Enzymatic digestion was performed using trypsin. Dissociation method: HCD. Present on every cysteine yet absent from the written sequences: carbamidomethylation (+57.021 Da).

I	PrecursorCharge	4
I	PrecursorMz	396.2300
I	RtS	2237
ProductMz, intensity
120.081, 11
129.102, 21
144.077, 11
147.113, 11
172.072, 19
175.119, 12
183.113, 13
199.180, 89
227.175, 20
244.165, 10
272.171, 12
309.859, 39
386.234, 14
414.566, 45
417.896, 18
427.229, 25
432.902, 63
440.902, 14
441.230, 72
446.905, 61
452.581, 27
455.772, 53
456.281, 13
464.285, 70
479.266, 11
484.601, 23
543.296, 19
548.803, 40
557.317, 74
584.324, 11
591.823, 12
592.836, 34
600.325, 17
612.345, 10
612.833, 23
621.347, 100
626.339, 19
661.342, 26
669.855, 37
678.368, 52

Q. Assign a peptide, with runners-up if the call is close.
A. ILNGAGEPRVFRPR (prob. 0.99)

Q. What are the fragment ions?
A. 175.119 (y1) | 272.171 (y2) | 464.285 (y7 2+) | 309.859 (y7 3+) | 557.317 (y9 2+) | 592.836 (y10 2+) | 621.347 (y11 2+) | 414.566 (y11 3+) | 678.368 (y12 2+) | 452.581 (y12 3+) | 227.175 (b2) | 455.772 (y7-NH3 2+) | 548.803 (y9-NH3 2+) | 584.324 (y10-NH3 2+) | 612.345 (y11-H2O 2+) | 612.833 (y11-NH3 2+) | 669.855 (y12-NH3 2+) | 199.180 (a2) | 144.077 (int. NG-CO) | 172.072 (int. NG) | 120.081 (imm F)

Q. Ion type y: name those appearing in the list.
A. y1, y2, y7, y9, y10, y11 and y12.

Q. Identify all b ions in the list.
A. b2.